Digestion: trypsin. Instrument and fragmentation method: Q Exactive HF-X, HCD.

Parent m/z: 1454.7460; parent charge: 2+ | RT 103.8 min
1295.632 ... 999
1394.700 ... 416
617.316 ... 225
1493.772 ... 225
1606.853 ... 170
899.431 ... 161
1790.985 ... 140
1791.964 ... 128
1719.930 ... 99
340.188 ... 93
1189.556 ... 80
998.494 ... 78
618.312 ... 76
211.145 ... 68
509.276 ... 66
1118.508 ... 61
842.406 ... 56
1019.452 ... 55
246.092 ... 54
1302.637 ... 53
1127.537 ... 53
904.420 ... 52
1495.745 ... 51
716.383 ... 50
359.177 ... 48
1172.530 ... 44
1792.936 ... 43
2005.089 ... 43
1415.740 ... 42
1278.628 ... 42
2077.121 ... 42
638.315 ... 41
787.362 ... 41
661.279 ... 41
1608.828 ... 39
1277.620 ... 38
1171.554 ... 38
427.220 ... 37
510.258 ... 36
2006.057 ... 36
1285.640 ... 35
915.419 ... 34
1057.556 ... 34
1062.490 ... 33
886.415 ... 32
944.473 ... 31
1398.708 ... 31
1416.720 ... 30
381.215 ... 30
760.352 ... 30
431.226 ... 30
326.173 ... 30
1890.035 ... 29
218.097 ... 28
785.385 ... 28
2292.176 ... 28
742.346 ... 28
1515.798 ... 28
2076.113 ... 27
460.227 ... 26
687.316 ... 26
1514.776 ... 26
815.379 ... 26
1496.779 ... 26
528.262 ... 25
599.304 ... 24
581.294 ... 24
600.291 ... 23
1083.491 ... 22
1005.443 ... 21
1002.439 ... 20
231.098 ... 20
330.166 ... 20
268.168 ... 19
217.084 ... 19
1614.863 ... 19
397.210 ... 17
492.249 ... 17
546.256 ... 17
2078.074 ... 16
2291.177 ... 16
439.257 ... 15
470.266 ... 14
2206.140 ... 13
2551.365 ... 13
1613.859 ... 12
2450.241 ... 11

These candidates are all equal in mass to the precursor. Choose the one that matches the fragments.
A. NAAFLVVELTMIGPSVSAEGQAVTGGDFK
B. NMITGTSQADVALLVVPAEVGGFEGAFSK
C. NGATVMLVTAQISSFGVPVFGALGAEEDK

Answer B: NMITGTSQADVALLVVPAEVGGFEGAFSK. Count the b and y ions that match: 0 for A, 29 for B and 0 for C.

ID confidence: 0.99
Annotated peaks:
- 1295.632: y13+
- 1394.700: y14+
- 1493.772: y15+
- 1606.853: y16+
- 899.431: y9+
- 1790.985: y18+
- 1719.930: y17+
- 1189.556: b12+
- 998.494: y10+
- 509.276: y5+
- 1118.508: b11+
- 842.406: y8+
- 1019.452: b10+
- 246.092: b2+
- 1302.637: b13+
- 1127.537: y11+
- 904.420: b9+
- 359.177: b3+
- 1172.530: b12-NH3+
- 2005.089: y20+
- 1415.740: b14+
- 1278.628: y13-H2O+ isotope
- 2077.121: y21+ isotope
- 638.315: y6+
- 1277.620: y13-H2O+
- 1171.554: b12-H2O+
- 886.415: b9-H2O+
- 1398.708: b14-NH3+
- 381.215: y3+
- 1890.035: y19+
- 218.097: a2+
- 785.385: y7+
- 2292.176: y23+ isotope
- 2076.113: y21+
- 460.227: b4+
- 687.316: b7-H2O+
- 1514.776: b15+
- 815.379: b8-H2O+
- 1496.779: b15-H2O+
- 600.291: b6-H2O+
- 1002.439: b10-NH3+
- 268.168: int. VPA
- 1614.863: b16+ isotope
- 397.210: int. VPAE
- 492.249: y5-NH3+
- 2291.177: y23+
- 1613.859: b16+